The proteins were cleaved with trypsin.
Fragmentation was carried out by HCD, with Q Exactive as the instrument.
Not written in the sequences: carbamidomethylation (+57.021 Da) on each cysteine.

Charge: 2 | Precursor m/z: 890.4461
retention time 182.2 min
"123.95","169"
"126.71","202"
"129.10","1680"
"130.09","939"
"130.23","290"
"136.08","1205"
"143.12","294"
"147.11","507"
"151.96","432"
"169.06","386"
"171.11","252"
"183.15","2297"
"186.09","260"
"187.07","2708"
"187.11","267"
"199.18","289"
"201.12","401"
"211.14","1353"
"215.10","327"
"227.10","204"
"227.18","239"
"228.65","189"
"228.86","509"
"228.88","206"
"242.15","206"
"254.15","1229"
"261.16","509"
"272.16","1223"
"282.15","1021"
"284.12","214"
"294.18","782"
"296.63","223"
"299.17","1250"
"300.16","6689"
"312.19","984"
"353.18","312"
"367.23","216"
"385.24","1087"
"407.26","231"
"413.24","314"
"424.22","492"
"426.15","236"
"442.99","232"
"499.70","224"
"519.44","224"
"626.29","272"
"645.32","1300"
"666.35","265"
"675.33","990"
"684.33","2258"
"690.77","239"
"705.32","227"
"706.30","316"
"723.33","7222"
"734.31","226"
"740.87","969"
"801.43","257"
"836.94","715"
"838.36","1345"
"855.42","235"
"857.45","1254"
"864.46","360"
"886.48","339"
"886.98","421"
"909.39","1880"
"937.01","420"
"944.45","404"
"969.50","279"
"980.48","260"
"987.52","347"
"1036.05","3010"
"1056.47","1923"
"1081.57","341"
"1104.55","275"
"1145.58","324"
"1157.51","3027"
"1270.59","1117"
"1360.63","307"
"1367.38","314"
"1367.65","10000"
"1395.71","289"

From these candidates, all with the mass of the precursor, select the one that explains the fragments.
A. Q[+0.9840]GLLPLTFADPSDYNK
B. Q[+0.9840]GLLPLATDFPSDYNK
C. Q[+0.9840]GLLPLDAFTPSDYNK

A, that is, Q[+0.9840]GLLPLTFADPSDYNK. Series b and y, matched ions: 15 for A, 12 for B and 12 for C.

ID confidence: 99%
Peaks accounted for: {"y1-H2O": 129.10, "y1-NH3": 130.09, "Y immonium": 136.08, "internal-GL-CO": 143.12, "y1": 147.11, "b2-H2O": 169.06, "internal-GL": 171.11, "internal-LP-CO": 183.15, "b2": 187.07, "internal-LL-CO": 199.18, "internal-LP": 211.14, "internal-LL": 227.18, "y2": 261.16, "a3": 272.16, "b3-H2O": 282.15, "internal-ADP": 284.12, "internal-PLT-H2O": 294.18, "b3": 300.16, "internal-PLT": 312.19, "a4": 385.24, "b4": 413.24, "y3": 424.22, "internal-PLTFAD": 645.32, "y12-H2O²⁺": 675.33, "y12²⁺": 684.33, "y6-H2O": 705.32, "y6-NH3": 706.30, "y6": 723.33, "y13²⁺": 740.87, "y7": 838.36, "y8": 909.39, "y9": 1056.47, "y10": 1157.51, "y11": 1270.59, "y12": 1367.65}